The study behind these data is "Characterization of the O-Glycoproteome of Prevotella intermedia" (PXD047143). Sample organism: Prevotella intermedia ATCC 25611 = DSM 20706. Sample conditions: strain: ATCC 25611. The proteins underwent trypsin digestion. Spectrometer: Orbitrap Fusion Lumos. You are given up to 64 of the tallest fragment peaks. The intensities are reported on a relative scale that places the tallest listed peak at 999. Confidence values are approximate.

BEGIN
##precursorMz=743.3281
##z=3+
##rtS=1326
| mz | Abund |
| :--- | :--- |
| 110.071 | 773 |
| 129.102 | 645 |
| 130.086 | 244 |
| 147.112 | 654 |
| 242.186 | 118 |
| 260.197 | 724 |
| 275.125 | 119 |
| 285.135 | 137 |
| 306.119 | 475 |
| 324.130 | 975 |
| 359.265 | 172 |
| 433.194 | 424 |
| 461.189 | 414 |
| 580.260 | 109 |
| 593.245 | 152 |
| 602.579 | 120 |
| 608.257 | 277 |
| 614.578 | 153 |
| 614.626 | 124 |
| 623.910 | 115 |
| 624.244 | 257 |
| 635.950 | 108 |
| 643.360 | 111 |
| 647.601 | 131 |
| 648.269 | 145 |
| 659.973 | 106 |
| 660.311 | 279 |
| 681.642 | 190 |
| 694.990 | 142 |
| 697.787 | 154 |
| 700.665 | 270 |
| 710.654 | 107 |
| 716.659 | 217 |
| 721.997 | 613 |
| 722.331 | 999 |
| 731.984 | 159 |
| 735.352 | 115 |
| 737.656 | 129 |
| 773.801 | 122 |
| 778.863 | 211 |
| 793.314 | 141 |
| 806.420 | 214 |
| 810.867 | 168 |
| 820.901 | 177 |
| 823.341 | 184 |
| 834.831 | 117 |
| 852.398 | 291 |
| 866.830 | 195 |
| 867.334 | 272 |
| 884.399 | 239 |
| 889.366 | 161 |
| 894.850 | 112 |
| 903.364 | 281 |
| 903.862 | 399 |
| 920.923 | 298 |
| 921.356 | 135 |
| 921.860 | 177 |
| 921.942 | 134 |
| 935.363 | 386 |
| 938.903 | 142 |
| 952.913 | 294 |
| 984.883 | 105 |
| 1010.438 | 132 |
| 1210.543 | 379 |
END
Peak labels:
147.112  y1
260.197  y2
359.265  y3
643.360  y5
806.420  y6
810.867  y13(2+)
884.399  y14(2+)
324.130  b3
461.189  b4
608.257  b5
823.341  b7
793.314  b13(2+)
866.830  b14(2+)
935.363  b15(2+)
129.102  y1-18
130.086  y1-17
242.186  y2-18
778.863  y13-64(2+)
852.398  y14-64(2+)
306.119  b3-18
433.194  a4
580.260  a5
721.997  parent-64(3+)
737.656  parent-17(3+)
275.125  HH internal
285.135  HF internal
110.071  H immonium
722.331  parent-64(3+) 13C
867.334  b14(2+) 13C
Proposed peptide: GEHHFSQSM(ox)NNHYM(ox)HVIK, 0.99
Calculated monoisotopic mass: 2226.9687 Da; Mass error: -2.8 ppm; Cleavages seen: 10 of 17